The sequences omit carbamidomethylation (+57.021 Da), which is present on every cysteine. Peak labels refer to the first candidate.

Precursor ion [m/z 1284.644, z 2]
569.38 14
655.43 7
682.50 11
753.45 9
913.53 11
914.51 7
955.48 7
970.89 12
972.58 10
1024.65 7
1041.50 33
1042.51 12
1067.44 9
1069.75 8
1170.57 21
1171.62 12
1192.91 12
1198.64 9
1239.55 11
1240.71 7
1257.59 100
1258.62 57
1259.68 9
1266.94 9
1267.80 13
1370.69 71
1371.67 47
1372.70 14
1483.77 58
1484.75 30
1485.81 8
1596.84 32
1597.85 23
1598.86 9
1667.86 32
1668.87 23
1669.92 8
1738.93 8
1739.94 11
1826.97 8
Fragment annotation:
ion	m/z
y5	569.38
y6	682.50
y7	753.45
y9	1041.50
y10	1170.57
y11	1257.59
y12	1370.69
y13	1483.77
y14	1596.84
y15	1667.86
y16	1738.93
y18(2+)	970.89
y22(2+)	1192.91
b10	972.58
b12	1198.64
y9-NH3	1024.65
y11-H2O	1239.55
y20-H2O(2+)	1069.75
b10-NH3	955.48
b11-H2O	1067.44
y8 or y17(2+)	913.53
y9 13C	1042.51
y10 13C	1171.62
y11-H2O 13C	1240.71
y11 13C	1258.62
y12 13C	1371.67
y13 13C	1484.75
y14 13C	1597.85
y15 13C	1668.87
y16 13C	1739.94
Sequences that fit:
1. LAEVSENSAALLLSEQCALHDAAR [0.99]
Calculated mass: 2567.2650 Da
Intensity explained: 88%
Bond coverage: 13 of 23
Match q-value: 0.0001
Protein: Uncharacterized protein (25N14.160, Q586K1)
Residues: 578-601

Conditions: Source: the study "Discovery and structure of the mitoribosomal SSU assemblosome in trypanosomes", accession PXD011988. The sample was obtained from Trypanosoma brucei brucei TREU927. Digestion of the proteins employed trypsin. Source instrument: LTQ Orbitrap Elite. The fragment scans are low resolution (about ±0.5 m/z).